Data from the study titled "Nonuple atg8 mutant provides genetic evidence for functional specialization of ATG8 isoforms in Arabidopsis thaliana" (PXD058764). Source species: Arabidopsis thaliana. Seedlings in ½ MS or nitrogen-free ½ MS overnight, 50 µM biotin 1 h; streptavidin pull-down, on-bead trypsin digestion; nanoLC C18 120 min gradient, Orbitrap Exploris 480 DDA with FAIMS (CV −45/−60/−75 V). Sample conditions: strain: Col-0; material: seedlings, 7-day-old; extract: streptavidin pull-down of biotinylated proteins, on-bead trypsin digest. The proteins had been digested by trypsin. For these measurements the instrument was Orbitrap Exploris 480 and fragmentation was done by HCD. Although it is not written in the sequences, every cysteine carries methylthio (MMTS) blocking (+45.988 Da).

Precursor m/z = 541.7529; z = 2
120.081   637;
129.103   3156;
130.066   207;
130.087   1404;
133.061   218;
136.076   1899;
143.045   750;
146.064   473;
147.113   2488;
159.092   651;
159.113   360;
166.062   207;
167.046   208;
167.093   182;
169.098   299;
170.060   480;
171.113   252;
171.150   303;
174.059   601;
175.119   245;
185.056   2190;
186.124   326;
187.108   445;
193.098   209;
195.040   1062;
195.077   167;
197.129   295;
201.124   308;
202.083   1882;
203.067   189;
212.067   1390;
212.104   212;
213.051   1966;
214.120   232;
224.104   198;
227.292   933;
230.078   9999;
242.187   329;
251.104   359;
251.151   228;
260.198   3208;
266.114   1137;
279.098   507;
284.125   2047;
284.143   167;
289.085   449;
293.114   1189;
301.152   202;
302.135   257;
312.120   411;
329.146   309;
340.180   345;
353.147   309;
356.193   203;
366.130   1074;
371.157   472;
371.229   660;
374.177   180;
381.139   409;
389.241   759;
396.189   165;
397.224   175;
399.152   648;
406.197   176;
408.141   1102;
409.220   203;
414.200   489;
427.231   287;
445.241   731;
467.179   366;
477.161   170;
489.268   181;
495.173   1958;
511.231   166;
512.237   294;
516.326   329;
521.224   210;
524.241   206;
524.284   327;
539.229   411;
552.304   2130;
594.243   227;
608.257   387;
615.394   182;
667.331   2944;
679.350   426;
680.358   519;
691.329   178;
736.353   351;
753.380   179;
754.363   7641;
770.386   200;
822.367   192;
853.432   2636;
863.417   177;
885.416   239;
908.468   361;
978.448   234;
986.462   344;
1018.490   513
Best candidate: DNVSN[Deamidated]YELK
Confidence: almost certain, 99%
Modifications: deamidation on N5
Formula: C46H71N11O19
Monoisotopic mass: 1081.4928 Da
Precursor error: -1.4 ppm
Explained intensity: 73%
Bonds covered: 7 of 8
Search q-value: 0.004
Fragment annotation:
y(1)-H2O: 129.103
y(1)-NH3: 130.087
imm Y: 136.076
y(1): 147.113
VS-CO internal: 159.113
VS-H2O internal: 169.098
SN[Deamidated]-H2O internal: 185.056
NV-CO internal: 186.124
VS internal: 187.108
a(2): 202.083
SN[Deamidated] internal: 203.067
b(2)-H2O: 212.067
b(2)-NH3: 213.051
NV internal: 214.120
b(2): 230.078
y(2)-H2O: 242.187
N[Deamidated]Y-CO internal: 251.104
y(2): 260.198
N[Deamidated]Y internal: 279.098
VSN[Deamidated]-H2O internal: 284.125
YE internal: 293.114
a(3): 301.152
VSN[Deamidated] internal: 302.135
b(3)-NH3: 312.120
b(3): 329.146
SN[Deamidated]Y internal: 366.130
y(3)-H2O: 371.229
y(3): 389.241
b(4)-NH3: 399.152
YEL internal: 406.197
N[Deamidated]YE internal: 408.141
SN[Deamidated]YE internal: 495.173
N[Deamidated]YEL internal: 521.224
y(4): 552.304
y(5): 667.331
y(6)-H2O: 736.353
y(6): 754.363
y(7): 853.432